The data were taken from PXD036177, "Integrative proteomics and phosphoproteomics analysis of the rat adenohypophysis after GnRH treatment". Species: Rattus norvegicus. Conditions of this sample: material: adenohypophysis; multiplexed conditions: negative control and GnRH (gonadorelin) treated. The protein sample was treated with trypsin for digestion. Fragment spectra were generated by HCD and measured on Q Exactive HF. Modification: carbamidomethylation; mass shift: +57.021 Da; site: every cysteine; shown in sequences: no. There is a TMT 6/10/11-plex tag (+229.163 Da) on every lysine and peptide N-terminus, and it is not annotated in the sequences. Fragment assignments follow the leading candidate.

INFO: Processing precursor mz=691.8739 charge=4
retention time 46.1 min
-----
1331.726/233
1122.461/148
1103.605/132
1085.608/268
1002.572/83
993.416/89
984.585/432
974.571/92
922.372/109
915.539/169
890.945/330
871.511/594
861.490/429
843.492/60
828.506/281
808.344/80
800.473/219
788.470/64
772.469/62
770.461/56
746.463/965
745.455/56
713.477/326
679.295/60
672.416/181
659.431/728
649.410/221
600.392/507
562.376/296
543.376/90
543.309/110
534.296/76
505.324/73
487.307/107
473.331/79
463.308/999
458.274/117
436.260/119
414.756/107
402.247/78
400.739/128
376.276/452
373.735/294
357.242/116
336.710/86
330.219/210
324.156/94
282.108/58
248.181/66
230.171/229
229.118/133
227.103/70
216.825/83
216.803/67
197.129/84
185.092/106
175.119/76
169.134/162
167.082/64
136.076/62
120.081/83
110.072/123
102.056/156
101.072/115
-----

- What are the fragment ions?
  376.276: y1 +K; 463.308: y2 +S; 562.376: y3 +V; 659.431: y4 +P; 330.219: y4^2; 788.470: y5 +E; 890.945: y14^2; 543.376: b3 +LSL; 672.416: b4 +E; 800.473: b5 +Q; 871.511: b6 +A; 984.585: b7 +L; 770.461: y5-18; 324.156: int PPE; 679.295: int PPEPEE; 101.072: Q immonium; 102.056: E immonium; 230.171: tag ion

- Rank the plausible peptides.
  LSLEQALPPEPEEENAEPVSK (0.99)

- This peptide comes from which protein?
  FAS-associated factor 1 (Faf1, Q924K2), residues 554 to 574.

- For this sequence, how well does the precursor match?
  The m/z calculates to 691.8719, so the error is +2.9 ppm.